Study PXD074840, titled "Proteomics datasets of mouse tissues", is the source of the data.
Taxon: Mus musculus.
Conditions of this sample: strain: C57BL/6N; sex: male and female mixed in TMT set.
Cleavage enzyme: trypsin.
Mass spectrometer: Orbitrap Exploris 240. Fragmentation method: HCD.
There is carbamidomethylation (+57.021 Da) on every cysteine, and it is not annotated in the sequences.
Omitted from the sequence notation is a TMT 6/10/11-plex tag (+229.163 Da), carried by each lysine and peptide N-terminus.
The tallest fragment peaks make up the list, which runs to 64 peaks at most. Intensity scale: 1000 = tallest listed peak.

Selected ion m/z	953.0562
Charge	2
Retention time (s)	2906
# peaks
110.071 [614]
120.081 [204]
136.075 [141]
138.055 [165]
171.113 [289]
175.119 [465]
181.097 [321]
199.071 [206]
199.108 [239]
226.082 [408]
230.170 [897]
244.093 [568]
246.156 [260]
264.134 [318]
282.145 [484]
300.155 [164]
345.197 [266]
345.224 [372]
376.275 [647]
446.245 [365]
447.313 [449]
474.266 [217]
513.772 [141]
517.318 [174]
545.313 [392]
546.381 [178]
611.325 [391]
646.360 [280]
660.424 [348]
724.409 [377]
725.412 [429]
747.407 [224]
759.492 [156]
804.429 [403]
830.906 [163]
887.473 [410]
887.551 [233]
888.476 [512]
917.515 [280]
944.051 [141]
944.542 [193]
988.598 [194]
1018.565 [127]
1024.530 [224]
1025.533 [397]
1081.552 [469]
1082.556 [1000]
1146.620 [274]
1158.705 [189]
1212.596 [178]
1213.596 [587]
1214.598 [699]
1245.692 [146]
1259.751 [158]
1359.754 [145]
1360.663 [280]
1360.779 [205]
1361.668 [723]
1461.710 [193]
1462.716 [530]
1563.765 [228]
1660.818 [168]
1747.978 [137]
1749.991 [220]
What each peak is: 376.275 y(1) +K | 447.313 y(2) +A | 546.381 y(3) +V | 660.424 y(4) +N | 759.492 y(5) +V | 887.551 y(7) +GA | 988.598 y(8) +T | 1158.705 y(10) +GL | 1259.751 y(11) +T | 345.197 b(1) +D | 446.245 b(2) +T | 545.313 b(3) +V | 646.360 b(4) +T | 747.407 b(5) +T | 804.429 b(6) +G | 917.515 b(7) +L | 1018.565 b(8) +T | 1146.620 b(10) +GA | 1245.692 b(11) +V | 517.318 a(3) | 944.051 prec-H2O++ | 944.542 prec-NH3++ | 230.170 whole tag
Suggested sequence: DTVTTGLTGAVNVAK, 99%
Matched intensity: 32%
From protein: Perilipin-4 (Plin4, O88492)
Organism: Mus musculus
Precursor neutral mass: 1904.098 Da
Stretches of unproven order: G9-A10